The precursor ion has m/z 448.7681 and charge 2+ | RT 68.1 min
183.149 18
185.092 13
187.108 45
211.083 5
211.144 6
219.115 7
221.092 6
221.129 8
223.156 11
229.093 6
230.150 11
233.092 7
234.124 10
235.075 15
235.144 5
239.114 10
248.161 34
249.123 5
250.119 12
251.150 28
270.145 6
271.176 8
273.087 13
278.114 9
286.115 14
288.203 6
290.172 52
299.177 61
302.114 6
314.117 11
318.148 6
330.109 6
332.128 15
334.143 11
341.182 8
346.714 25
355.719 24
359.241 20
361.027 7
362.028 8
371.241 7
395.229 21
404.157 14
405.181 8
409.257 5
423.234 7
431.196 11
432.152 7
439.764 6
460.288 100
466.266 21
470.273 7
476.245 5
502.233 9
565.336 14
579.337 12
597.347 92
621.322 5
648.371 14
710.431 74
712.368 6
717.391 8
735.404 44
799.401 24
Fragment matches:
y2 +LR	288.203
y3 +A	359.241
y4 +T	460.288
y5 +H	597.347
y5²⁺	299.177
y6 +L	710.431
y6²⁺	355.719
b2 +SV	187.108
y2-NH3	271.176
y5-H2O	579.337
y5-H2O²⁺	290.172
y6-H2O²⁺	346.714
parent-H2O²⁺	439.764
int LH-CO	223.156
int HT	239.114
int LH	251.150
int LHTA	423.234
Best hit: SVLHTALR
ID confidence: 99%
Competing matches: n/a
Modified residues: none
Calculated mass: 895.5240 Da
Error: -2.6 ppm
Share of listed intensity explained: 53%
Backbone bonds with an ion: 5 of 7
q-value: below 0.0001
Protein match: Glucose-6-phosphate isomerase (pgi, Q8KDQ7)
Organism: Chlorobaculum tepidum
Order not fixed by the main ion series: S1-V2, L7-R8

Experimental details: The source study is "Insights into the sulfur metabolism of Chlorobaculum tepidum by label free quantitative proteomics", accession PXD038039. Material from Chlorobaculum tepidum TLS was analysed. Experimental condition: material: whole cell lysate; time: 40 hours post incubation. The protein sample was treated with trypsin for digestion. Precursors were fragmented using HCD.